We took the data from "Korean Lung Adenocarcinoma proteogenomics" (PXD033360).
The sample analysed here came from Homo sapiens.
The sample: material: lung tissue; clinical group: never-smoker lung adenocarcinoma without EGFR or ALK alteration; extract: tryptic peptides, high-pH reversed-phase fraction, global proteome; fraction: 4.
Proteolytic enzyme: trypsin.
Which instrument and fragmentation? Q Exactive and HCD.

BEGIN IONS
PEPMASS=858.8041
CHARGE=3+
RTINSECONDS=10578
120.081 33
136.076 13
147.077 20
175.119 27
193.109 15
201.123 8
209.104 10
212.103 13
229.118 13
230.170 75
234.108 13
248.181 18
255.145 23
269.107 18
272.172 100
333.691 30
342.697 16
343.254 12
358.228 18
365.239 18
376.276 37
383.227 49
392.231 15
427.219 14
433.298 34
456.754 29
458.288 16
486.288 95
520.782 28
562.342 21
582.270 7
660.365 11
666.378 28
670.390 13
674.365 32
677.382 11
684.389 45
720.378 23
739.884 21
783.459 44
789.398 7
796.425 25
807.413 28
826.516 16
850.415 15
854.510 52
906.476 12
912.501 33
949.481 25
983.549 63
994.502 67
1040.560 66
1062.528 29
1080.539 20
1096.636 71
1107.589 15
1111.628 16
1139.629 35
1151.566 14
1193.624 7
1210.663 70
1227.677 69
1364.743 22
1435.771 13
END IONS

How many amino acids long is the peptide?
Number of residues: 23.

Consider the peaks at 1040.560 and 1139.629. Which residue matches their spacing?
A gap of 99.069 fits valine (V), residue mass 99.068.

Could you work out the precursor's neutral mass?
The value is 2573.390 Da, the product of (m/z − 1.00728) and 3.

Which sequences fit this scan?
[+229.1629]-GAQPTVEAGVAHMIEALGVLEPR, probability 99%

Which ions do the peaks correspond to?
* 175.12 = y1+
* 201.12 = int(TV)
* 209.10 = int(AH)
* 229.12 = int(VE)
* 230.17 = cleaved tag
* 255.15 = y2-NH3+
* 269.11 = int(HM)
* 272.17 = y2+
* 358.23 = b2+
* 427.22 = int(PTVE)
* 458.29 = a3+
* 486.29 = b3+
* 666.38 = b5-H2O+
* 670.39 = y6+
* 674.37 = b12++
* 684.39 = b5+
* 739.88 = b13++
* 783.46 = b6+
* 796.43 = b14++
* 854.51 = y8+
* 912.50 = b7+
* 1040.56 = b9+
* 1096.64 = y10+
* 1111.63 = a10+
* 1139.63 = b10+
* 1210.66 = b11+
* 1227.68 = y11+
* 1364.74 = y12+
* 1435.77 = y13+